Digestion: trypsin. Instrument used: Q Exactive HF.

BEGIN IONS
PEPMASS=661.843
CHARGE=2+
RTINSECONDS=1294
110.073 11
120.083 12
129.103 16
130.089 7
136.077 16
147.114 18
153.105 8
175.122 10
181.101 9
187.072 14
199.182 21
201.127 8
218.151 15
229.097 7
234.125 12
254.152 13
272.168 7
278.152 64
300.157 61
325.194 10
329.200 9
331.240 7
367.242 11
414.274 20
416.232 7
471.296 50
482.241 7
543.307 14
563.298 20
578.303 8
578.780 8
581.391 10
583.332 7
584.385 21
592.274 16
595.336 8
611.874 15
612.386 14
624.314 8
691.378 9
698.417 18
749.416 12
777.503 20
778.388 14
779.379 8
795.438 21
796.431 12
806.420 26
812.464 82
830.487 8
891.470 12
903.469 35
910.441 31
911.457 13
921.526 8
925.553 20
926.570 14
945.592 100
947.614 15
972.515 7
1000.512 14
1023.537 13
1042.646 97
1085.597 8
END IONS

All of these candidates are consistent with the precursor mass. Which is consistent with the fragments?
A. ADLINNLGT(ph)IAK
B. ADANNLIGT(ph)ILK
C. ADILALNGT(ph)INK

Best fit: A
Per candidate, the matched b and y ions number 7 for A, 2 for B and 5 for C.

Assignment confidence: 0.99
Marked peaks: 147.11 is y1 | 218.15 is y2 | 331.24 is y3 | 910.44 is y8 | 1023.54 is y9 | 187.07 is b2 | 300.16 is b3 | 129.10 is y1-H2O | 130.09 is y1-NH3 | 201.13 is y2-NH3 | 414.27 is y4-H3PO4 | 471.30 is y5-H3PO4 | 584.39 is y6-H3PO4 | 698.42 is y7-H3PO4 | 778.39 is y7-H2O | 779.38 is y7-NH3 | 812.46 is y8-H3PO4 | 925.55 is y9-H3PO4